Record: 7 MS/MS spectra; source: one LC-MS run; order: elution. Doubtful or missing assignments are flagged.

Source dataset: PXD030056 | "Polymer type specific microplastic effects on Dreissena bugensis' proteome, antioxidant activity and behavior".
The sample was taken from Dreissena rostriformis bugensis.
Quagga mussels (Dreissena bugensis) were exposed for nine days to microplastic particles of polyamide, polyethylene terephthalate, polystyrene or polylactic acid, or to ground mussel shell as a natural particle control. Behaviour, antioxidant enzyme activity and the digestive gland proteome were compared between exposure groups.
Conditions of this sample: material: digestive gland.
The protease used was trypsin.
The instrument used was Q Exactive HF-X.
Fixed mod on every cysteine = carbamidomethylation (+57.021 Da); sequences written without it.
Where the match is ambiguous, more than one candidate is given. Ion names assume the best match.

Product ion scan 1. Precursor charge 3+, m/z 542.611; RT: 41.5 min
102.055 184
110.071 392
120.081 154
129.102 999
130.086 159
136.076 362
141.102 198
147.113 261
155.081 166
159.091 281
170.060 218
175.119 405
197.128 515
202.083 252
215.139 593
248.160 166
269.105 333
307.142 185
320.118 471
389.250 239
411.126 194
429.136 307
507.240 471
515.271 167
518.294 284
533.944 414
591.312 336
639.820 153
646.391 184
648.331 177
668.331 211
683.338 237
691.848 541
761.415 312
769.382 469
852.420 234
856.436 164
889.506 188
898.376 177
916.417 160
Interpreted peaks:
ion	m/z
a1	102.06
Imm-Y	136.08
y1	175.12
a2	215.14
y3	389.25
y4	518.29
y9(2+)	591.31
y10-NH3(2+)	639.82
y5	646.39
y10(2+)	648.33
y11-NH3(2+)	683.34
y11(2+)	691.85
y6	761.42
y7	889.51
Leading candidate: ELSNYEKDKETLR selected as M+1 - 99%
Modifications: none
Theoretical neutral mass: 1623.8104 Da
Intensity explained: 35%
Bond coverage: 9 of 12

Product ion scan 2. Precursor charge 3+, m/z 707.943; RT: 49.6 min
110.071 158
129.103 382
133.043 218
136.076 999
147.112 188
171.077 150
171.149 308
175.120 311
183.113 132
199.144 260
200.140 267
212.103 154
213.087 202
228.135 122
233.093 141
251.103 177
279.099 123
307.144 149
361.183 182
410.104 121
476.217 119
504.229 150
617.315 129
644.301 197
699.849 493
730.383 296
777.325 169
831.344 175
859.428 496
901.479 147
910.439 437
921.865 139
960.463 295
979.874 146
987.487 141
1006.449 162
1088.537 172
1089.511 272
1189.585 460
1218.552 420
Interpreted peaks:
ion	m/z
Imm-H	110.07
y1-H2O	129.10
Imm-C(cam)	133.04
Imm-Y	136.08
y1	147.11
a2	251.10
b2	279.10
y2	307.14
y12(2+)	777.33
y14(2+)	921.87
Leading candidate: YDCECLDDHTGRYECK selected as M+1 - 85%
Modifications: only the fixed ones
Theoretical neutral mass: 2119.8034 Da
Intensity explained: 28%
Bond coverage: 4 of 15

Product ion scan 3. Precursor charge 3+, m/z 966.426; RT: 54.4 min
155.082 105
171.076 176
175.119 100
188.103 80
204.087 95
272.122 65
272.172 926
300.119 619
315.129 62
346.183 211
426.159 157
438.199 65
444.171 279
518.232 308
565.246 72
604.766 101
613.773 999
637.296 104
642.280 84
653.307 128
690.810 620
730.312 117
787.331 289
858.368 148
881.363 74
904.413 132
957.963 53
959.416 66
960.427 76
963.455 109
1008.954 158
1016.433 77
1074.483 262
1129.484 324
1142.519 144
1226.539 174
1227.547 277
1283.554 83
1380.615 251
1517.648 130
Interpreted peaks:
ion	m/z
internal GP	155.08
internal P(ox)G	171.08
y1	175.12
internal P(ox)GT	272.12
internal P(ox)GE	300.12
b4	315.13
y3	346.18
b5-H2O	426.16
internal P(ox)GPP(ox)G	438.20
b5	444.17
y5	518.23
y12(2+)	565.25
y13-H2O(2+)	604.77
y13(2+)	613.77
y14(2+)	642.28
y15(2+)	690.81
y7	730.31
y8	787.33
y9	858.37
b10	881.36
y10	959.42
y21(2+)	960.43
y22(2+)	1008.95
y11	1016.43
y12	1129.48
y25(2+)	1142.52
y13	1226.54
y27(2+)	1227.55
y14	1283.55
y15	1380.62
b17	1517.65
Leading candidate: GSP(ox)GEP(ox)GPP(ox)GPP(ox)GPSGQPGPP(ox)GTAGPDGDNGR - 60%

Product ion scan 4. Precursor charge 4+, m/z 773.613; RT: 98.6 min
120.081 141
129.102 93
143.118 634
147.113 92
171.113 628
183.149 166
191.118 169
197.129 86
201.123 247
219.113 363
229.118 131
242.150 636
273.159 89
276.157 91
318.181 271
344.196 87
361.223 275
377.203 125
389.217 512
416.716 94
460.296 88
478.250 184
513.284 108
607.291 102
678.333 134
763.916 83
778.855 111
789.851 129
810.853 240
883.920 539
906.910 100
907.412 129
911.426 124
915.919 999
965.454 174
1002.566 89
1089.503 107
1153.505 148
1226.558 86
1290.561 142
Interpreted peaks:
ion	m/z
a2	201.12
b2	229.12
y7(2+)	416.72
y14(2+)	789.85
b11-H2O	1153.51
Leading candidate: DLMGPELDKDGDLIDDTQTADGDETVRR selected as M+1 - 60%

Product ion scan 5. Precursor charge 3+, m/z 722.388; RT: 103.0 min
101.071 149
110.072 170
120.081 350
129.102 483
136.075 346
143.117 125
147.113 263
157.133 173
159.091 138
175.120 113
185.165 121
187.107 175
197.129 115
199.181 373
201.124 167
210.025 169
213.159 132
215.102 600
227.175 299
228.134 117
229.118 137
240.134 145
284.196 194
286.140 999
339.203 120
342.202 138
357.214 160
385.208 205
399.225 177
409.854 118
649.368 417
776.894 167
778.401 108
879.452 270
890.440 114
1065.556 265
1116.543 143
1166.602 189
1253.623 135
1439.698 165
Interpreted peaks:
ion	m/z
y1-H2O	129.10
Imm-Y	136.08
y1	147.11
internal VI-CO	185.17
a2	187.11
internal II-CO	199.18
internal VT	201.12
internal VI	213.16
b2	215.10
internal II	227.18
internal LD	229.12
internal AVI	284.20
b3	286.14
internal ILD	342.20
a4	357.21
b4	385.21
internal DAVI	399.23
y5	649.37
y14(2+)	776.89
y6	778.40
y7	879.45
y9	1065.56
y10	1166.60
y11	1253.62
y13	1439.70
Leading candidate: VDAVIILDASTSVTEPNYKK selected as M+2 - 99%
Modifications: none
Theoretical neutral mass: 2162.1471 Da
Intensity explained: 75%
Bond coverage: 12 of 19

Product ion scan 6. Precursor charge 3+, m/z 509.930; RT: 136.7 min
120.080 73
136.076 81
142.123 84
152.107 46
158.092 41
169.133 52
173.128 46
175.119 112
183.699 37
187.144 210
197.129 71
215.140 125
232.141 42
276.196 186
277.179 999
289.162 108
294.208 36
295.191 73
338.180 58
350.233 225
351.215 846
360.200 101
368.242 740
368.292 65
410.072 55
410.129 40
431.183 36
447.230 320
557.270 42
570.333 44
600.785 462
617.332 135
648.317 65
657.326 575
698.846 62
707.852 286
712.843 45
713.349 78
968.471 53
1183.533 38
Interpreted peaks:
ion	m/z
y1-NH3	158.09
y1	175.12
a2	187.14
b2-H2O	197.13
b2	215.14
y2	232.14
y3	289.16
y4	360.20
y5	447.23
y11(2+)	557.27
y12(2+)	600.79
y7	617.33
y13-H2O(2+)	648.32
y13(2+)	657.33
y14-H2O(2+)	698.85
y14(2+)	707.85
b9	968.47
y12-NH3	1183.53
Leading candidate: LTLSTMLEGLSAGGR with a sodium ion in place of a proton (+21.982 Da); the site is not settled - 90%

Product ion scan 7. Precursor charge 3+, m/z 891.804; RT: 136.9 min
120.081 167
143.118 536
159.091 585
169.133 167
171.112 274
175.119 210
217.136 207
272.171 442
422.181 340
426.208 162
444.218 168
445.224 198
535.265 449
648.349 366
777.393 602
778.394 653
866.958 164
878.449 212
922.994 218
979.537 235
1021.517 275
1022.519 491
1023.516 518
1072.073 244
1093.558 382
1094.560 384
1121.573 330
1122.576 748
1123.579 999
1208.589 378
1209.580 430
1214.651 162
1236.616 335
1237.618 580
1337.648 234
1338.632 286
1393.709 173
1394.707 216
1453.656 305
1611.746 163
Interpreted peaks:
ion	m/z
Imm-F	120.08
a2	217.14
y15(2+)	922.99
y16(2+)	979.54
y18(2+)	1072.07
y21(2+)	1214.65
Leading candidate: LMGDLGQILFNPIELRDEDSIRK selected as M+1 - 60%